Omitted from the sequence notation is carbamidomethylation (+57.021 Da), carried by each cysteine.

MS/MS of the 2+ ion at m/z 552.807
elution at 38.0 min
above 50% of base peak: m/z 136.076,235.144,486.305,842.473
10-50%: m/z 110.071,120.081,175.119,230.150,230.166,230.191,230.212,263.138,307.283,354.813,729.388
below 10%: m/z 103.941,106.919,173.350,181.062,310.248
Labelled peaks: {"175.119": "y1", "486.305": "y4", "729.388": "y6", "842.473": "y7", "263.138": "b2", "235.144": "a2", "136.076": "Y immonium"}
What it could be:
- YVLNEPLTR	0.99
PTMs: none; Calculated monoisotopic mass: 1103.5975 Da; Share of listed intensity explained: 66%; Backbone bonds with an ion: 4 of 8; Species: Ixodes ricinus; Precursor neutral mass: 1103.599 Da; Residues the ladder does not order: Y1-V2, N4-E5, P6-T8

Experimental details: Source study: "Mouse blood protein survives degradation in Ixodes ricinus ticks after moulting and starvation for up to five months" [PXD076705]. The sample material stems from Ixodes ricinus. The study asks whether mouse blood proteins taken up by Ixodes ricinus larvae persist through moulting into nymphs and during later starvation, which is relevant to alpha-Gal sensitisation by ticks. Larvae were fed on mice and moulted into nymphs, and pooled nymphs were analysed at 0, 10 and 20 weeks of starvation. Unfed larvae served as the negative control. The sample: material: whole tick protein extract (pooled ticks). The digestion used trypsin. Precursors were fragmented using HCD; instrument: Q Exactive HF.